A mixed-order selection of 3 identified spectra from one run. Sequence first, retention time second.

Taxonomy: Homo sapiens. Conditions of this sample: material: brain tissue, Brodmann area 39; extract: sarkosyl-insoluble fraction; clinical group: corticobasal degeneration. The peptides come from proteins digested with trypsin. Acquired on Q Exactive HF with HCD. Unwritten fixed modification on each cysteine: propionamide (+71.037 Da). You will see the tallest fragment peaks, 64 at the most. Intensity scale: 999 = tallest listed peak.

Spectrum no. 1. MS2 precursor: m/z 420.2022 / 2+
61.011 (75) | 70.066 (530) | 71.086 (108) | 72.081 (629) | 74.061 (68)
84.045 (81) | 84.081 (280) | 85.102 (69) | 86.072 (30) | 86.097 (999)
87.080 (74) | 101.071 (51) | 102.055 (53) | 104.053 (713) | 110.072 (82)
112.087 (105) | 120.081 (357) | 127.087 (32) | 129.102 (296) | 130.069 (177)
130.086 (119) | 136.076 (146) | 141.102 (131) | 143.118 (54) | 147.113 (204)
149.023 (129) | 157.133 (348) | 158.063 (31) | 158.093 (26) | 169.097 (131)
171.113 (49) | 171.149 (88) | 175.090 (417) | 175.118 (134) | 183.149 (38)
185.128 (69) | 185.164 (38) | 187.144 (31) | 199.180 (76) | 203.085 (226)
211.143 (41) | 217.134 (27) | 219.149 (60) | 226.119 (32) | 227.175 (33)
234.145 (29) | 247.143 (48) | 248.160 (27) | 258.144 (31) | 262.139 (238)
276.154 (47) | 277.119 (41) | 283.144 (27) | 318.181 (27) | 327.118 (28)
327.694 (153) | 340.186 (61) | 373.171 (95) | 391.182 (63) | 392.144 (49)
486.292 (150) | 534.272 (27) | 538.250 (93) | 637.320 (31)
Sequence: MAVFEDK
Match probability: 98%
Interpreted peaks: 72.081 (Imm-V), 84.045 (Imm-E-H2O), 84.081 (Imm-K-NH3), 102.055 (Imm-E), 104.053 (Imm-M), 120.081 (Imm-F), 129.102 (y1-H2O), 130.086 (y1-NH3), 147.113 (y1), 175.090 (a2), 203.085 (b2), 262.139 (y2), 318.181 (int(AVF)), 373.171 (y3-H2O), 391.182 (y3), 392.144 (int(FED)), 538.250 (y4), 637.320 (y5)
RT: 36.5 min

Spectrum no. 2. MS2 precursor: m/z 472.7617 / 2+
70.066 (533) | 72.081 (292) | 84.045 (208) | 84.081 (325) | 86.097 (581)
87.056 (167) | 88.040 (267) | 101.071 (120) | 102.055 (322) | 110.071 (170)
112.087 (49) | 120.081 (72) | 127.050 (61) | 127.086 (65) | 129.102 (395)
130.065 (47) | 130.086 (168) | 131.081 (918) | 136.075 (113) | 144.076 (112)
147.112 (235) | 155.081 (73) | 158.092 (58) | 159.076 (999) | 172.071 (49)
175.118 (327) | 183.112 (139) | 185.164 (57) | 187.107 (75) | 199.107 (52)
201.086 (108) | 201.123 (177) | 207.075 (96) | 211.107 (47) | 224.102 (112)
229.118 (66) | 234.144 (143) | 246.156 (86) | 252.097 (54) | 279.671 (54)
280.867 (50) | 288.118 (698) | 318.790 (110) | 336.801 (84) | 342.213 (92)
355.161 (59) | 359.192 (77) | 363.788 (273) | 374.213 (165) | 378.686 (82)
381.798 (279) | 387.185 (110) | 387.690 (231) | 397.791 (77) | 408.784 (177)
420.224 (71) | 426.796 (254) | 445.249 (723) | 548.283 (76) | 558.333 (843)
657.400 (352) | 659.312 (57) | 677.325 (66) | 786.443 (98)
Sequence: SAEVIAQAR
Match probability: 99%
Interpreted peaks: 72.081 (Imm-V), 84.045 (Imm-E-H2O), 86.097 (Imm-L/I), 101.071 (Imm-Q), 102.055 (Imm-E), 112.087 (Imm-R-NH3), 131.081 (a2), 158.092 (y1-NH3), 159.076 (b2), 175.118 (y1), 201.086 (int(AE)), 201.123 (int(EV-CO)), 211.107 (int(EV-H2O)), 229.118 (int(EV)), 246.156 (y2), 279.671 (y5 2+), 288.118 (b3), 359.192 (a4), 374.213 (y3), 387.185 (b4), 445.249 (y4), 558.333 (y5), 657.400 (y6), 786.443 (y7)
RT: 19.9 min

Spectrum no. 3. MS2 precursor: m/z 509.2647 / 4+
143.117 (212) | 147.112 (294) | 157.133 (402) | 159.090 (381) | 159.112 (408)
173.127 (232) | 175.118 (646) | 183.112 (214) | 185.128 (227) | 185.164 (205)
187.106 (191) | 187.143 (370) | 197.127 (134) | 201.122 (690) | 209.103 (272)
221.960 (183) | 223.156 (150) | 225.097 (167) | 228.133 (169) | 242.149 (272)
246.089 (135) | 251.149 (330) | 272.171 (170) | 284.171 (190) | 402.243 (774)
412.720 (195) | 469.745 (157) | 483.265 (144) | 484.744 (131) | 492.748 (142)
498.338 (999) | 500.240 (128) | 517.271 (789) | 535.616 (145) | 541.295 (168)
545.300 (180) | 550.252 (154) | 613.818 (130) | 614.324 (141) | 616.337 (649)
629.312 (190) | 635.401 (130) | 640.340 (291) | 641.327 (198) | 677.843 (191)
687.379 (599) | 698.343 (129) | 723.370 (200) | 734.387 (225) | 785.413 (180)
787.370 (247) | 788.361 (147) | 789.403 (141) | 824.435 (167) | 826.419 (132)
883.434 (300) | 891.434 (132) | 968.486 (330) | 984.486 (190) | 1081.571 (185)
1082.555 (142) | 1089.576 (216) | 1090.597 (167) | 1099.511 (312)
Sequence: INMAHLCVIGSHAVN[Deamidated]GVAR
Match probability: 99%
Interpreted peaks: 175.118 (y1), 228.133 (b2), 402.243 (y4), 412.720 (y8 2+), 484.744 (y10 2+), 500.240 (y5-NH3), 517.271 (y5), 535.616 (y15 3+), 616.337 (y6), 677.843 (y13 2+), 687.379 (y7), 734.387 (y14 2+), 824.435 (y8), 968.486 (y10), 1081.571 (y11)
RT: 75.5 min